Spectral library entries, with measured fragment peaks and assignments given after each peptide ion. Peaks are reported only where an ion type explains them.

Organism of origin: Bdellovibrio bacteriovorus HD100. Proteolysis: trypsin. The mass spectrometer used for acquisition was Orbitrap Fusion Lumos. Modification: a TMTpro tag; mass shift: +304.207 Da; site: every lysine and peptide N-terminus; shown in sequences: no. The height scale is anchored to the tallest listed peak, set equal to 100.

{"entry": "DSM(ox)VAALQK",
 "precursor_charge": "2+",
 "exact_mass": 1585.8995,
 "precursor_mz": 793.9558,
 "data": [
  {"mz": 305.215, "rel": 4.83, "label": "tag ion"},
  {"mz": 420.240, "rel": 12.52, "label": "b1"},
  {"mz": 451.319, "rel": 18.98, "label": "y1"},
  {"mz": 579.379, "rel": 9.28, "label": "y2"},
  {"mz": 654.307, "rel": 4.59, "label": "b3"},
  {"mz": 689.376, "rel": 5.61, "label": "b4-CH4SO"},
  {"mz": 692.463, "rel": 6.84, "label": "y3"},
  {"mz": 753.374, "rel": 4.64, "label": "b4"},
  {"mz": 761.957, "rel": 100.00, "label": "precursor-CH4SO++"},
  {"mz": 763.498, "rel": 6.34, "label": "y4"},
  {"mz": 784.948, "rel": 3.90, "label": "precursor-H2O++"},
  {"mz": 824.418, "rel": 5.88, "label": "b5"},
  {"mz": 831.454, "rel": 9.63, "label": "b6-CH4SO"},
  {"mz": 834.537, "rel": 9.42, "label": "y5"},
  {"mz": 895.452, "rel": 5.88, "label": "b6"},
  {"mz": 933.605, "rel": 4.58, "label": "y6"},
  {"mz": 944.537, "rel": 9.70, "label": "b7-CH4SO"},
  {"mz": 1008.534, "rel": 4.25, "label": "b7"},
  {"mz": 1103.677, "rel": 6.12, "label": "y8-CH4SO"},
  {"mz": 1167.673, "rel": 2.94, "label": "y8"}
]}
Probability: 0.99

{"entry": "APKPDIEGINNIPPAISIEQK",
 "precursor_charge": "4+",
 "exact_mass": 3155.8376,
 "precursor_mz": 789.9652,
 "data": [
  {"mz": 376.251, "rel": 45.35, "label": "b1"},
  {"mz": 379.233, "rel": 25.37, "label": "IPPA internal"},
  {"mz": 451.319, "rel": 100.00, "label": "y1"},
  {"mz": 453.307, "rel": 28.87, "label": "b3++"},
  {"mz": 559.347, "rel": 45.61, "label": "b5++"},
  {"mz": 579.379, "rel": 39.54, "label": "y2"},
  {"mz": 615.888, "rel": 25.66, "label": "b6++"},
  {"mz": 635.377, "rel": 19.50, "label": "y9-NH3++"},
  {"mz": 643.884, "rel": 62.81, "label": "y9++"},
  {"mz": 680.409, "rel": 44.90, "label": "b7++"},
  {"mz": 708.419, "rel": 52.68, "label": "y3"},
  {"mz": 765.458, "rel": 26.58, "label": "b9++"},
  {"mz": 765.965, "rel": 35.12, "label": "b9++ M+1"},
  {"mz": 822.483, "rel": 43.87, "label": "b10++"},
  {"mz": 879.502, "rel": 83.54, "label": "b11++"},
  {"mz": 908.532, "rel": 27.52, "label": "y5"},
  {"mz": 936.048, "rel": 67.33, "label": "b12++"},
  {"mz": 1286.771, "rel": 31.57, "label": "y9"}
]}
Probability: 0.99